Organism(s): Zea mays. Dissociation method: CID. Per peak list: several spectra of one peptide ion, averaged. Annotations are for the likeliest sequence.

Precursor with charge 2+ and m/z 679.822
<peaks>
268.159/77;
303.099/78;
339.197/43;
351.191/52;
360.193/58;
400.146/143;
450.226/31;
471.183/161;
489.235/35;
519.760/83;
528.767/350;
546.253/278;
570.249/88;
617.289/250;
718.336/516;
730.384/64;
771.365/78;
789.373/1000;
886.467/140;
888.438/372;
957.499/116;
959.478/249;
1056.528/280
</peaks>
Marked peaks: 360.193 = y3, 489.235 = y4, 546.253 = y5, 617.289 = y6, 718.336 = y7, 789.373 = y8, 888.438 = y9, 959.478 = y10, 1056.528 = y11, 528.767 = y11++, 303.099 = b2, 400.146 = b3, 471.183 = b4, 570.249 = b5, 771.365 = y8-H2O, 519.760 = y11-H2O++, 268.159 = PAV internal, 339.197 = PAVA internal
Ranked matches:
1) (ac)-MEPAVATAGEGQR: confident
Monoisotopic mass: 1357.6296 Da